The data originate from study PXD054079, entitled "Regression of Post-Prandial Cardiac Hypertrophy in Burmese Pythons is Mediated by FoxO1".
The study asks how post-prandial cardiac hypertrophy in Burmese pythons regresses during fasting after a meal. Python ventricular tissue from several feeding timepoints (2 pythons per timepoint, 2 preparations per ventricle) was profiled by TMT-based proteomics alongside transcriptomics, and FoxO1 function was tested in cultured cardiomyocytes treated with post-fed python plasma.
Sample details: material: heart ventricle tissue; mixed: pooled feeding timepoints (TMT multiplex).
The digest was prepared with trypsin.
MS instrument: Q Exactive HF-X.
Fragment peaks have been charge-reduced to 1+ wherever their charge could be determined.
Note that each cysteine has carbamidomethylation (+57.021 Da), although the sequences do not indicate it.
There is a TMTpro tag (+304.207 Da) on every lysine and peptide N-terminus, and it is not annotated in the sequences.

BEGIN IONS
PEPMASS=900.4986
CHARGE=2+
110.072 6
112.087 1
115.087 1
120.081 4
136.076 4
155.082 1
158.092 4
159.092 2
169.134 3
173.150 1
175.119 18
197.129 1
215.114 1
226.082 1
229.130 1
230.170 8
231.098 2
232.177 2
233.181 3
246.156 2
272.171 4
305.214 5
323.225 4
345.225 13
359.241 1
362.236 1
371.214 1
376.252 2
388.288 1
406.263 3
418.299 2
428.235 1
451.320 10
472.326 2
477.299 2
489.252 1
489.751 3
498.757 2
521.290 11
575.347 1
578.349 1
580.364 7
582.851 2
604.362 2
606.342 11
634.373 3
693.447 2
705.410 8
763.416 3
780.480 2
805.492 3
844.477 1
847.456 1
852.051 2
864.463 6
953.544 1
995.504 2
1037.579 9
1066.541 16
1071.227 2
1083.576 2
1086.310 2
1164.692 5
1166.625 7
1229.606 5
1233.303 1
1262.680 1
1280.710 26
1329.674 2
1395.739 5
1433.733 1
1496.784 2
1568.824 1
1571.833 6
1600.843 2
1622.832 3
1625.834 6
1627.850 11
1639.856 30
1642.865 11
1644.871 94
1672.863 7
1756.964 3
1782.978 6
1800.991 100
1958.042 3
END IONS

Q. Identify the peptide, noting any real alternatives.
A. TDIETMAYVLLAR
Confidence: 99%
Could also be: none found

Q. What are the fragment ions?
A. imm. R-17 (112.087), imm. Y (136.076), y1-17 (158.092), y1 (175.119), y2-17 (229.130), y2 (246.156), whole tag (305.214), y3 (359.241), b1 (406.263), y4 (472.326), b2 (521.290), b3 (634.373), b4 (763.416), y7 (805.492), b5 (864.463), b6 (995.504), y9 (1037.579), b7 (1066.541), y10 (1166.625), b8 (1229.606), y11-17 (1262.680)